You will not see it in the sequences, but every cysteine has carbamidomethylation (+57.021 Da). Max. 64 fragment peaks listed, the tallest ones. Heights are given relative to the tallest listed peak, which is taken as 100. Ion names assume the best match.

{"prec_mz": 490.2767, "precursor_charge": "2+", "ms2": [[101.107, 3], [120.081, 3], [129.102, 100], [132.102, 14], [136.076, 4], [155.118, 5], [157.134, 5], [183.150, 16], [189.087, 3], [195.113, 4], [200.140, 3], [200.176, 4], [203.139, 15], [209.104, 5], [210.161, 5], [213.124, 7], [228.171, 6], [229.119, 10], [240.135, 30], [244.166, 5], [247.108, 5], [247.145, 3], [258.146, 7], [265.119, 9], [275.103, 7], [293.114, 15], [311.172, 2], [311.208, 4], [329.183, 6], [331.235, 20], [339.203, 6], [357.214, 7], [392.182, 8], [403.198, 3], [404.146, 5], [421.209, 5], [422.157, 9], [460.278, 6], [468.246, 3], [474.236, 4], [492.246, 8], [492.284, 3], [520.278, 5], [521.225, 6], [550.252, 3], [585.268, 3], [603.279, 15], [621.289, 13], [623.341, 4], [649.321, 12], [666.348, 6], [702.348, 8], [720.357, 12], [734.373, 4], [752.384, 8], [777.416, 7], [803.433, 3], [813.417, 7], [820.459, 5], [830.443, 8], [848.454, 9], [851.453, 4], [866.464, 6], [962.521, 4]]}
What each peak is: y1+ +L (132.102) | y2+ +A (203.139) | y3+ +K (331.235) | y4+ +E (460.278) | y5+ +Y (623.341) | y6+ +E (752.384) | y7+ +V (851.453) | b2+ +KV (228.171) | b3+ +E (357.214) | b4+ +Y (520.278) | b5+ +E (649.321) | b6+ +K (777.416) | b7+ +A (848.454) | y6-H2O+ (734.373) | b2-H2O+ (210.161) | b3-H2O+ (339.203) | b7-H2O+ (830.443) | a1+ (101.107) | a2+ (200.176) | a4+ (492.284) | a7+ (820.459) | int. EKA-H2O (311.172) | int. EKA (329.183) | int. VEY (392.182) | int. YEK-H2O (403.198) | int. EYE-H2O (404.146) | int. YEK (421.209) | int. EYE (422.157) | int. YEKA (492.246) | int. VEYE (521.225) | int. EYEK (550.252) | imm Y (136.076)
What it could be:
* KVEYEKAL (0.99)
Modifications: none | Elemental formula: C45H74N10O14 | Explained intensity: 40% | Bond coverage: 7 of 7 | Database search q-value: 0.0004 | From protein: Chaperonin homolog Hsp-60, mitochondrial (hsp-60, P50140) | Species: Caenorhabditis elegans | Precursor neutral mass: 978.539 Da

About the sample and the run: Species: Caenorhabditis elegans. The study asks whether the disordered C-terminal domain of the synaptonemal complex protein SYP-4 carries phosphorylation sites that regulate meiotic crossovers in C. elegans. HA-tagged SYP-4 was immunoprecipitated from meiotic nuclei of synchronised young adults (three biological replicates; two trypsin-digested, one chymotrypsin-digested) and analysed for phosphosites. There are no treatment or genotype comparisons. Sample conditions: strain: syp-4::ha(ie29); gfp::cosa-1(meIs8); genotype: HA-tagged SYP-4, GFP-tagged COSA-1; material: meiotic nuclei from germline; time: young adult (48 hours after L1); medium: peptone-enriched nematode growth medium with E. coli OP50; treatment: bait: anti-HA antibody (SYP-4::HA); extract: anti-HA immunoprecipitation, in-gel digestion. Digestion: chymotrypsin.